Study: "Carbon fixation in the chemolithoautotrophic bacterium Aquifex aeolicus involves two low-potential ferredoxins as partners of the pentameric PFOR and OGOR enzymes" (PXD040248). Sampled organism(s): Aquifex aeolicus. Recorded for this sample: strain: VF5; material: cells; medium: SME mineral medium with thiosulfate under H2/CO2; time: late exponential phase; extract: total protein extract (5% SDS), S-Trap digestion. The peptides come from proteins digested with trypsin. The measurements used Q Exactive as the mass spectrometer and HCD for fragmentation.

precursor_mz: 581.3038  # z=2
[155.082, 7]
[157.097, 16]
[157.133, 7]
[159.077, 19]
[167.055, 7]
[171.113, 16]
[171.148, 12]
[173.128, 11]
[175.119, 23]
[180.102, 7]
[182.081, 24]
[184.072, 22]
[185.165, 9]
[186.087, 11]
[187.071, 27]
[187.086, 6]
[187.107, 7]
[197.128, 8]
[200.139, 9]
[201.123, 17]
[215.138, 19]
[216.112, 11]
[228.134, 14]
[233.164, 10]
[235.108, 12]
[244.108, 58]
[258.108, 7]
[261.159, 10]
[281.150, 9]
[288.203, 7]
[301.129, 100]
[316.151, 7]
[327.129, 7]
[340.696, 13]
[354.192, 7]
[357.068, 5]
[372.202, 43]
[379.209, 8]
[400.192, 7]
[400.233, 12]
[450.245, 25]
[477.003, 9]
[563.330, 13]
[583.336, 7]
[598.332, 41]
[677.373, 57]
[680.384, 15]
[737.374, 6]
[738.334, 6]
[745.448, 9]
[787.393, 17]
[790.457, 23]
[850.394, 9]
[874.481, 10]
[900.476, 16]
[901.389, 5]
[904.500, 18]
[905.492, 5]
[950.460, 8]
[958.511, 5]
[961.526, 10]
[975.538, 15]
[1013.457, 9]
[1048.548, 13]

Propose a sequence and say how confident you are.
GEANINIAGFR (firm)

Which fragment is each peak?
- 159.077: a2
- 175.119: y1
- 187.071: b2
- 258.108: b3
- 379.209: y3
- 450.245: y4
- 563.330: y5
- 677.373: y6
- 790.457: y7
- 904.500: y8
- 958.511: y9-17
- 975.538: y9

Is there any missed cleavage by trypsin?
Missed sites: 0.

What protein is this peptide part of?
D-3-phosphoglycerate dehydrogenase (serA, O67741), residues 481 to 491.

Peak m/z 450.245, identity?
The peak at m/z 450.245 is y4: the last 4 residues (AGFR), charge 1+.